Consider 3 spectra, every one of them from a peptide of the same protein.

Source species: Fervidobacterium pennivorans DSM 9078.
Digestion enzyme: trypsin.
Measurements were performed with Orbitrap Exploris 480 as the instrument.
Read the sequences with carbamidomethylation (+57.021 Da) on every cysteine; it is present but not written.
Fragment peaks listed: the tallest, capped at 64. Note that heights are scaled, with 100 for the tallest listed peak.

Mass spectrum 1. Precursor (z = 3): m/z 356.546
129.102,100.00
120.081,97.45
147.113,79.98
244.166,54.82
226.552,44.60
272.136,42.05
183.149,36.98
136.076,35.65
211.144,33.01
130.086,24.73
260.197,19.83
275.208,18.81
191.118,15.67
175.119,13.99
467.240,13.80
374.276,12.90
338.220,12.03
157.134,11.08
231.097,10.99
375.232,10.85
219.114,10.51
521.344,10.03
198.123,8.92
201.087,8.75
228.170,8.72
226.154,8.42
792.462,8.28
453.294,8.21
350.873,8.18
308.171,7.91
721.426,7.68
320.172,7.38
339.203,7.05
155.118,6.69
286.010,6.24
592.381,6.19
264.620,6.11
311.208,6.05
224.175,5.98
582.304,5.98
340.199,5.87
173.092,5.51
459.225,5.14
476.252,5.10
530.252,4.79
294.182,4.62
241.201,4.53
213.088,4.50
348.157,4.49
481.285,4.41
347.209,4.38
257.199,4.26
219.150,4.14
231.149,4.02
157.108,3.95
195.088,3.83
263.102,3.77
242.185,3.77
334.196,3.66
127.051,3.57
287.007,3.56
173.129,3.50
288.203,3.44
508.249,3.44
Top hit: KFAEAFVKK
Chance of being right: 0.99
Identified fragments: 147.113 [y1] | 275.208 [y2] | 374.276 [y3] | 521.344 [y4] | 592.381 [y5] | 721.426 [y6] | 792.462 [y7] | 347.209 [b3] | 476.252 [b4] | 129.102 [y1-H2O] | 130.086 [y1-NH3] | 257.199 [y2-H2O] | 459.225 [b4-NH3] | 350.873 [precursor-NH3^3+] | 348.157 [int FAE] | 120.081 [Imm-F]

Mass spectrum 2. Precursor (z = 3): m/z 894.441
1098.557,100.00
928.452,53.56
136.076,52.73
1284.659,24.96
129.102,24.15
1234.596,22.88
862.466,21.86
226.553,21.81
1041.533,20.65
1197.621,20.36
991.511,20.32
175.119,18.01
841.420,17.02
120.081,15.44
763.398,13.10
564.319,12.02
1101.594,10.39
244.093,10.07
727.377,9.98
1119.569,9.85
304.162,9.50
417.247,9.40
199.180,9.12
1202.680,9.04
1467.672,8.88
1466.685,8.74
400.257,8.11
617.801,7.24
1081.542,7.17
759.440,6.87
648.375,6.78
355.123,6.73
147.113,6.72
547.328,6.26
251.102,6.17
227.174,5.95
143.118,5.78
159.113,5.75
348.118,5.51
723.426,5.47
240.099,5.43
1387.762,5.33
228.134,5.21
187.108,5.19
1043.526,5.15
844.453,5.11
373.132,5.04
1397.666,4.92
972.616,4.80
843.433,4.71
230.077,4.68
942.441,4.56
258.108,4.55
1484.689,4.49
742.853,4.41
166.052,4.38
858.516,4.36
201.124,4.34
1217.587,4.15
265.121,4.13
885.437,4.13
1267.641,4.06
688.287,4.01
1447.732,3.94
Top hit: KATVFTDVEQDYSVGLSNYFIER
Chance of being right: 0.99
Identified fragments: 175.119 [y1] | 304.162 [y2] | 417.247 [y3] | 564.319 [y4] | 727.377 [y5] | 841.420 [y6] | 928.452 [y7] | 1041.533 [y8] | 1098.557 [y9] | 1197.621 [y10] | 1284.659 [y11] | 1447.732 [y12] | 400.257 [b4] | 547.328 [b5] | 648.375 [b6] | 763.398 [b7] | 862.466 [b8] | 991.511 [b9] | 1119.569 [b10] | 1234.596 [b11] | 617.801 [b11^2+] | 1397.666 [b12] | 1484.689 [b13] | 742.853 [b13^2+] | 1081.542 [y9-NH3] | 1267.641 [y11-NH3] | 844.453 [b8-H2O] | 1466.685 [b13-H2O] | 1467.672 [b13-NH3] | 159.113 [int SV-CO] | 187.108 [int SV] | 201.124 [int TV] | 240.099 [int EQ-H2O] | 244.093 [int QD] | 251.102 [int YS] | 258.108 [int EQ] | 120.081 [Imm-F] | 136.076 [Imm-Y]

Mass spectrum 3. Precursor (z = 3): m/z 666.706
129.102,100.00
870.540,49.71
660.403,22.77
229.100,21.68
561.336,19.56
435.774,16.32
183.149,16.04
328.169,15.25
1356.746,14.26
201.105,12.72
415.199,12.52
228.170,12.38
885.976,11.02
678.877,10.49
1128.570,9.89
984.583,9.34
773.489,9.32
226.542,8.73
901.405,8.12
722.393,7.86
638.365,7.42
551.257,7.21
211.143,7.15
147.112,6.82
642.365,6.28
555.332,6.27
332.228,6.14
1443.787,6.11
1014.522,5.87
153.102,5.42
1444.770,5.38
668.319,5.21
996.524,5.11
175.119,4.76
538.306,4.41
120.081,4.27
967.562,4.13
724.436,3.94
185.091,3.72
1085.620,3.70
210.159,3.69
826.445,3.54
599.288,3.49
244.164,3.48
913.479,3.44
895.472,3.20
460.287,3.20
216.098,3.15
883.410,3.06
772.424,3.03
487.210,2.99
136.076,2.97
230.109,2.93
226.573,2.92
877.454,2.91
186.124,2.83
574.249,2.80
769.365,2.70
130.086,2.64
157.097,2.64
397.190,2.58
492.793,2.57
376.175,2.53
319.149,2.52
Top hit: KVPMVSPSSTNPLVTQGKK
Chance of being right: 0.99
Identified fragments: 147.112 [y1] | 332.228 [y3] | 460.287 [y4] | 561.336 [y5] | 660.403 [y6] | 773.489 [y7] | 870.540 [y8] | 435.774 [y8^2+] | 984.583 [y9] | 492.793 [y9^2+] | 1085.620 [y10] | 1356.746 [y13] | 678.877 [y13^2+] | 1443.787 [y14] | 722.393 [y14^2+] | 885.976 [y17^2+] | 228.170 [b2] | 555.332 [b5] | 642.365 [b6] | 826.445 [b8] | 913.479 [b9] | 1014.522 [b10] | 1128.570 [b11] | 129.102 [y1-H2O] | 130.086 [y1-NH3] | 967.562 [y9-NH3] | 877.454 [y17-NH3^2+] | 210.159 [b2-H2O] | 211.143 [b2-NH3] | 538.306 [b5-NH3] | 895.472 [b9-H2O] | 996.524 [b10-H2O] | 157.097 [int SP-CO] | 185.091 [int SP] | 186.124 [int GK] | 201.105 [int PM-CO] | 216.098 [int TN] | 229.100 [int PM] | 328.169 [int VPM] | 415.199 [int PMVS] | 599.288 [int PMVSPS]

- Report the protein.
  Amino acid/amide ABC transporter substrate-binding protein, HAAT family (Ferpe_1498, H9UDH4).

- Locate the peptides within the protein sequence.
  KVPMVSPSSTNPLVTQGKK (111-129), KATVFTDVEQDYSVGLSNYFIER (157-179), KFAEAFVKK (279-287).

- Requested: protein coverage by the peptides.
  51 of its 373 residues (14%).